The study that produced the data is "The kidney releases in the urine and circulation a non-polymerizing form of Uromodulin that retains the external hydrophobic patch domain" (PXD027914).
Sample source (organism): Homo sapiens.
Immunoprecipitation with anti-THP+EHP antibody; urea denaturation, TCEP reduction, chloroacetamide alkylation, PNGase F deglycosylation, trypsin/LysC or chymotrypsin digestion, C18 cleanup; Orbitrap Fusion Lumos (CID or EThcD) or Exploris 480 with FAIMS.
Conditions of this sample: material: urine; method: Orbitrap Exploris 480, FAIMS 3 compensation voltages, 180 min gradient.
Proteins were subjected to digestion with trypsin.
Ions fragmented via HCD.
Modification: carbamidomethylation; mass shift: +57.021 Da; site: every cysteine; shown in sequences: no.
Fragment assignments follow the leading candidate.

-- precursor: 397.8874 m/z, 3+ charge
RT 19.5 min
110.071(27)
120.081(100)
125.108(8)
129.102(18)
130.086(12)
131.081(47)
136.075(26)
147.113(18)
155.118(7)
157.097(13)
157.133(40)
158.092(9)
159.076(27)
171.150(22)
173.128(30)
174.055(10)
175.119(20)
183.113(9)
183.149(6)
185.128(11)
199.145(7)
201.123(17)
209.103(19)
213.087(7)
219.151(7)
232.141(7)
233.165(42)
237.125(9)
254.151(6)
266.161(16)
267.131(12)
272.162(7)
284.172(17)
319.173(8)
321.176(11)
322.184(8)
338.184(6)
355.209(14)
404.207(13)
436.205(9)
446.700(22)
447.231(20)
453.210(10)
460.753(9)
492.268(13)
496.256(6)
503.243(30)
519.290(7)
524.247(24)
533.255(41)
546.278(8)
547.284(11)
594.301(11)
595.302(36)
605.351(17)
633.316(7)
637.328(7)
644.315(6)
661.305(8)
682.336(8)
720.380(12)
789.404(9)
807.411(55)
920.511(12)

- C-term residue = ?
  Lysine (K).

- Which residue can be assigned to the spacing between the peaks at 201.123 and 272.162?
  Difference 71.039, in line with alanine (A) (residue mass 71.037).

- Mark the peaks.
  y1 +K (147.113), y2 +H (284.172), y3 +A (355.209), y4 +H (492.268), y5 +L (605.351), y6 +D (720.380), y7 +S (807.411), y7^2+ (404.207), y8^2+ +L (460.753), b2 +LS (201.123), b3 +A (272.162), y1-H2O (129.102), y1-NH3 (130.086), y2-H2O (266.161), y3-NH3 (338.184), y7-H2O (789.404), b2-H2O (183.113), b3-H2O (254.151), a2 (173.128), int(SDLH) (453.210), imm(H) (110.071)

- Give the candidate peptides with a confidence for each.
  LSALSDLHAHK [99%]

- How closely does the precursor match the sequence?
  Calculated m/z 397.8875 implies an error of -0.3 ppm.

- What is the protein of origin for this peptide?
  Hemoglobin subunit alpha (HBA1, P69905), residues 81 to 91.

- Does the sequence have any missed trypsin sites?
  Zero missed sites.

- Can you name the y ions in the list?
  y1, y2, y3, y4, y5, y6, y7 and y8.